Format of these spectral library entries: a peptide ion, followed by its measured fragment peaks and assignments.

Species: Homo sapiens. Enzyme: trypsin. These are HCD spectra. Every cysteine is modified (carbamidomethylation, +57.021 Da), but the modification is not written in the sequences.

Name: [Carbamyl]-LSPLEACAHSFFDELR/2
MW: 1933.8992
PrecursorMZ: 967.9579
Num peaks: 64
129.102 20 a1+
157.097 29 b1+
175.119 33 y1+
183.149 41 internal-PL-CO
185.092 11 internal-SP
211.144 42 internal-PL
226.118 9 b2-H2O+
244.129 14 b2+
280.166 17 internal-SPL-H2O
288.203 54 y2+
296.160 7 internal-LEA-H2O
298.176 20 internal-SPL
312.192 9
314.171 7 internal-LEA
323.171 23 b3-H2O+
324.156 18
340.186 75 internal-PLE
341.184 14 b3+
411.224 33 internal-PLEA
417.245 77 y3+
427.217 24 internal-SPLE
428.250 8
437.240 10
454.266 7 b4+
480.245 14
498.256 17
525.752 8 y8++
532.273 15 y4+
571.252 11 internal-PLEAC
583.309 9 b5+
641.288 7 y10++
642.292 8 internal-PLEACA
658.285 7
676.806 23 y11++
679.340 24 y5+
732.325 15 y12-H2O++
741.327 27 y12++
779.346 10
797.867 15 y13++
826.408 36 y6+
837.392 8 y14-H2O++
837.891 10 y14-H2O++ isotope
846.395 57 y14++
866.381 9
880.910 8
889.913 17 y15++
890.413 26 y15++ isotope
913.441 94 y7+
936.371 6
946.956 8
1050.500 100 y8+
1065.410 8
1121.537 71 y9+
1264.553 11
1275.554 7
1281.567 87 y10+
1352.604 93 y11+
1404.593 7
1463.641 12 y12-H2O+
1464.647 13 y12-H2O+ isotope
1481.647 55 y12+
1491.639 7
1594.729 24 y13+
1691.779 30 y14+
P(correct): 99%